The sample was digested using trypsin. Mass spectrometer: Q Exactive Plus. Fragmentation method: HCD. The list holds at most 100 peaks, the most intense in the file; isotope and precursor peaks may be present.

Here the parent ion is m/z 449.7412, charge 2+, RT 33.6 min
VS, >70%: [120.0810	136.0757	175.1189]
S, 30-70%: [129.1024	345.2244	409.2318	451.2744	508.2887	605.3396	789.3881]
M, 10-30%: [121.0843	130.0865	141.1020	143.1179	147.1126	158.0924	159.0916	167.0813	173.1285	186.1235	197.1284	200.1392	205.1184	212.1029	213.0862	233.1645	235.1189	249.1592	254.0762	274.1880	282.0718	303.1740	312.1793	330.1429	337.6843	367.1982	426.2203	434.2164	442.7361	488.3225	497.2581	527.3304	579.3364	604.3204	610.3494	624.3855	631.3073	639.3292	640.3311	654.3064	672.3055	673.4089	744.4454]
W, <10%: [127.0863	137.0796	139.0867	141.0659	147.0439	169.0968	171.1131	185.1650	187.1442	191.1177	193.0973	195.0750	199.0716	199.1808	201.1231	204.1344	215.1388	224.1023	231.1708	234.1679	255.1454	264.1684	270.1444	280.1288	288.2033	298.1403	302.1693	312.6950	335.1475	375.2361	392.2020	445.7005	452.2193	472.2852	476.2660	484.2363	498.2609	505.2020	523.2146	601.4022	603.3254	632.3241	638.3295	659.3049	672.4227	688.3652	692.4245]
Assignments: none
First choice: no confident match
Neutral mass: 897.468 Da